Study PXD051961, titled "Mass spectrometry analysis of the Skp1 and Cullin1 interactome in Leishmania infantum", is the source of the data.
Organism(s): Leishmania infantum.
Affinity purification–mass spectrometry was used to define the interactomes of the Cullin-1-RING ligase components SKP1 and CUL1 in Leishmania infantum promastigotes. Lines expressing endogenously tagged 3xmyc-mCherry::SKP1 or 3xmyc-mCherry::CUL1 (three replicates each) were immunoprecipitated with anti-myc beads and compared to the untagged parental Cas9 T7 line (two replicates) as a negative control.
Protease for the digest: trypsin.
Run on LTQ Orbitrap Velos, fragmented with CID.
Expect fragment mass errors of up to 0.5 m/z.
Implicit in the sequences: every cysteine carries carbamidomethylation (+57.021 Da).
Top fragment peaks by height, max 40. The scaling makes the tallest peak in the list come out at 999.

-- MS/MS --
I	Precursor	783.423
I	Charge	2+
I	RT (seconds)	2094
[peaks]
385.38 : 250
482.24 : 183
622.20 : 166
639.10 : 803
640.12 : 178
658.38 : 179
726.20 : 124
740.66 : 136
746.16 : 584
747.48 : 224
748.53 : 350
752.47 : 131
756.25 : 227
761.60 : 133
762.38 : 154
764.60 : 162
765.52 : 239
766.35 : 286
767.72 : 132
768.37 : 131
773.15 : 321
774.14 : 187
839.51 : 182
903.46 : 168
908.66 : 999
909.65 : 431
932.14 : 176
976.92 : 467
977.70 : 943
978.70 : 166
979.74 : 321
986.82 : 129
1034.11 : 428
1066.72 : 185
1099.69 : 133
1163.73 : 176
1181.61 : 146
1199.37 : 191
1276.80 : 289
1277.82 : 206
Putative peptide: ECPLSAPAELLPLR (confidence 90%)
Modified residues: only the fixed ones
Theoretical neutral mass: 1564.8283 Da
Matched intensity: 39%
Observed mass: 1564.831 Da
Stretches of unproven order: E1-C2, P3-L4, P7-A8, E9-L11, P12-R14
Matched peaks:
385.38  y3
740.66  y6
908.66  y8
979.74  y9
1066.72  y10
1276.80  y12
639.10  y12^2
658.38  b6
1181.61  b11
482.24  b4-18
1163.73  b11-18
909.65  y8+i
1277.82  y12+i